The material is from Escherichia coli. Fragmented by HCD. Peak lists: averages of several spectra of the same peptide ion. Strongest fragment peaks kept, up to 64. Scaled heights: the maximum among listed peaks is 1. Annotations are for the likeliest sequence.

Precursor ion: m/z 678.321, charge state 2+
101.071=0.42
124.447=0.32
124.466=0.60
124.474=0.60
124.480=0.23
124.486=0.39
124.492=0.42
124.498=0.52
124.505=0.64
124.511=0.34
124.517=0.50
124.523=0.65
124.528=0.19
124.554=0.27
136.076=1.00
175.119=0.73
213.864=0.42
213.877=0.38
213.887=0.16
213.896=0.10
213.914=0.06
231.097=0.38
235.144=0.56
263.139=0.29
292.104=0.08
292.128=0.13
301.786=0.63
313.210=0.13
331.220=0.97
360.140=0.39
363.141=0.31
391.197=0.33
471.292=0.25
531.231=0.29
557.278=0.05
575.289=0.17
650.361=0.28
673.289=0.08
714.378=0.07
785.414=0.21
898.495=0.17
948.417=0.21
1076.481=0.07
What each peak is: immonium Q (101.071), immonium Y (136.076), y1 (175.119), a2 (235.144), b2 (263.139), y2-H2O (313.210), y2 (331.220), b3 (391.197), y4-H2O (557.278), y4 (575.289), y5-NH3 (673.289), y7-NH3 (948.417), y8-NH3 (1076.481)
Best match: VYQFQDEDRR - 0.99
Modified residues: none
Calculated mass: 1354.6266 Da
Bond coverage: 5 of 9
Order taken from the database: V1-Y2, F4-D6, E7-D8